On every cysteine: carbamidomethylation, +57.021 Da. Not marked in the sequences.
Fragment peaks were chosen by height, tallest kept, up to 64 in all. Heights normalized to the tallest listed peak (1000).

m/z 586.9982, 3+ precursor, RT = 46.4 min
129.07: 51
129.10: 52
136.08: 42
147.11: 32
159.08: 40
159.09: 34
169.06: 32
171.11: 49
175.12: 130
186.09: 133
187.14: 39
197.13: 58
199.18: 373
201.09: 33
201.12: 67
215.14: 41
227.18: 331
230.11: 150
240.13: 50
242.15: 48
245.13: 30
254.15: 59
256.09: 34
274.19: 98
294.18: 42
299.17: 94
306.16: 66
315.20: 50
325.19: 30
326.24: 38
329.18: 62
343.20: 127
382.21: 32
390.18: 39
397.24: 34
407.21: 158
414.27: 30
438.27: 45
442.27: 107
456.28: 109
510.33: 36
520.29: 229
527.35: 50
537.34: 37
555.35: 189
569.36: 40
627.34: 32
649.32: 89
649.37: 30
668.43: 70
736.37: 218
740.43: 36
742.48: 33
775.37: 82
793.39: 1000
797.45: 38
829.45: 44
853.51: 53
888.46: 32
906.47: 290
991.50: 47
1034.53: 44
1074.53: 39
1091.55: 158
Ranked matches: {"ILVTGALGQIGSELTMR": "99%"}
Mods: none
Calculated monoisotopic mass: 1757.9710 Da
Share of listed intensity explained: 77%
Cleavages seen: 12 of 16
From protein: Nucleoside-diphosphate-sugar epimerase (SAMN05660923_00475, A0A1H2SM35)
Residues: 4-20
Neutral mass: 1757.973 Da
Stretches of unproven order: T4-A6, S12-E13
Annotated peaks:
y7: 793.39
a2: 199.18
b2: 227.18
y8: 906.47
y4: 520.29
y6: 736.37
b6: 555.35
y10: 1091.55
y3: 407.21
internal TGA: 230.11
internal GQ: 186.09
y1: 175.12
internal TGAL: 343.20
internal LGQ: 299.17
y7-H2O: 775.37
b7: 668.43
internal VT: 201.12
y2: 306.16
internal VTGA: 329.18
internal LT-H2O: 197.13
b9: 853.51
internal GA: 129.07
a6: 527.35
internal LG: 171.11
internal QI: 242.15
y9: 1034.53
internal LT: 215.14
internal TG: 159.08
y3-NH3: 390.18
internal LT-CO: 187.14
y10-NH3: 1074.53
b3: 326.24
b6-H2O: 537.34
y8-H2O: 888.46

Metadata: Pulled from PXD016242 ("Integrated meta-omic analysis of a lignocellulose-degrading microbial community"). Sample conditions: organism: SEM1b microbial consortium (Ruminiclostridium thermocellum, Coprothermobacter proteolyticus, Methanothermobacter thermautotrophicus and others); material: cells from culture; medium: spruce cellulose medium; time: 13 h. Proteolytic enzyme: trypsin. The mass spectrometer used was Q Exactive, with HCD as the fragmentation method.